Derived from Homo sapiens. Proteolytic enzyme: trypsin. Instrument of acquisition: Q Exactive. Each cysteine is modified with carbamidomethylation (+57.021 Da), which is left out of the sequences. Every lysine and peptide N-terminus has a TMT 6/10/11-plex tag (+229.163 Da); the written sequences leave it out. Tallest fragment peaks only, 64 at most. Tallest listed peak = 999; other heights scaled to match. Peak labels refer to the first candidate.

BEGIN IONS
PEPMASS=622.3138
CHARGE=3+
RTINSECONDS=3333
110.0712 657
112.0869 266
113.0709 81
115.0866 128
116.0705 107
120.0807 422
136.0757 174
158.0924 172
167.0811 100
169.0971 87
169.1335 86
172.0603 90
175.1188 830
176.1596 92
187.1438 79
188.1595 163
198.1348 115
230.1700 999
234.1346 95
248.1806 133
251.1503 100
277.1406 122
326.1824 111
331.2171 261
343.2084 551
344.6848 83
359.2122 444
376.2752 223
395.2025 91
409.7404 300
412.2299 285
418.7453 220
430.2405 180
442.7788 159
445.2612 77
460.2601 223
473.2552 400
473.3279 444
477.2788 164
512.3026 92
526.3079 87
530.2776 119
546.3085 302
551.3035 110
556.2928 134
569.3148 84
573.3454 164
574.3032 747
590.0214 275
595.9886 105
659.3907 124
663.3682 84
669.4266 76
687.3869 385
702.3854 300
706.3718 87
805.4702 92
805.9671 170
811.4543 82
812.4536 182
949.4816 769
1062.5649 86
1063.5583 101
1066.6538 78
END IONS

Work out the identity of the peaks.
175.1188: y1; 343.2084: y3; 359.2122: b1; 473.2552: b2; 574.3032: b3; 687.3869: b4; 949.4816: b6; 1062.5649: b7; 158.0924: y1-NH3; 326.1824: y3-NH3; 412.2299: y4-H3PO4; 409.7404: y7-H3PO4²⁺; 556.2928: b3-H2O; 331.2171: a1; 445.2612: a2; 546.3085: a3; 659.3907: a4; 169.0971: int(PA); 251.1503: int(IH); 110.0712: imm(H); 112.0869: imm(R-NH3); 120.0807: imm(F); 230.1700: tag ion

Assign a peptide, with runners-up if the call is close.
ENTLFDIHRS[Phospho]PAR, probability 0.99

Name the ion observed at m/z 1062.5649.
m/z 1062.5649: b7, the first 7 residues (ENTLFDI), charge 1+.

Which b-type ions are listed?
b1, b2, b3, b4, b6 and b7.